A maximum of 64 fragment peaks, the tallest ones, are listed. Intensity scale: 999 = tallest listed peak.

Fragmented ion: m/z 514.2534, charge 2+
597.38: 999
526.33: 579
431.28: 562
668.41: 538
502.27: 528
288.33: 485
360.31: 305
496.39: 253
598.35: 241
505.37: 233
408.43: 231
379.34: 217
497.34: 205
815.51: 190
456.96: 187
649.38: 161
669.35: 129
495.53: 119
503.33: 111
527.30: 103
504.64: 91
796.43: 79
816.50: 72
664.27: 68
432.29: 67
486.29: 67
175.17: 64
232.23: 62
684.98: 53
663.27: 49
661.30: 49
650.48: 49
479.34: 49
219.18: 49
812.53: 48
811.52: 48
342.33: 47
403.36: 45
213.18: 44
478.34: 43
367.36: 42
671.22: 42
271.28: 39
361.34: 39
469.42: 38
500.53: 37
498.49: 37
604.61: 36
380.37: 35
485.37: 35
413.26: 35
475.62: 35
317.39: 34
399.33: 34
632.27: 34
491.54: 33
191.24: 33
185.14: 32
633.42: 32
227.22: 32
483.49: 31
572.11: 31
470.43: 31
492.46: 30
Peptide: DPFAAFFGR
Posterior probability: 99%
Monoisotopic mass: 1026.4923 Da
Precursor mass error: -0.1 ppm
Matched intensity: 70%
Order not fixed by the main ion series: none
Fragment assignments:
175.17	y(1)
185.14	a(2)
213.18	b(2)
232.23	y(2)
360.31	b(3)
379.34	y(3)
380.37	y(3) M+1
408.43	y(7)^2+
413.26	b(4)-H2O
431.28	b(4)
432.29	b(4) M+1
456.96	y(8)^2+
502.27	b(5)
503.33	b(5) M+1
505.37	precursor-H2O^2+
526.33	y(4)
527.30	y(4) M+1
597.38	y(5)
598.35	y(5) M+1
649.38	b(6)
650.48	b(6) M+1
668.41	y(6)
669.35	y(6) M+1
796.43	b(7)
815.51	y(7)
816.50	y(7) M+1

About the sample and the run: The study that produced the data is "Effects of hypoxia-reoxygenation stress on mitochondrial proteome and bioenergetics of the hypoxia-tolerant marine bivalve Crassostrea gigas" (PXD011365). The sample was taken from Magallana gigas. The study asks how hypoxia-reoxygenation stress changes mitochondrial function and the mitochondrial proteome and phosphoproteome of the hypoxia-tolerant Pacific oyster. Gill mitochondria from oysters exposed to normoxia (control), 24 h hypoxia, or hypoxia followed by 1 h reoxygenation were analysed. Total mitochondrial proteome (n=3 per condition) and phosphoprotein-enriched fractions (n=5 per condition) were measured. The sample: material: gill mitochondria; extract: phosphoprotein-enriched mitochondrial proteins. The peptides result from digestion with trypsin. The experiment used CID for fragmentation. Fragments were measured at unit resolution, so match them within 0.5 m/z.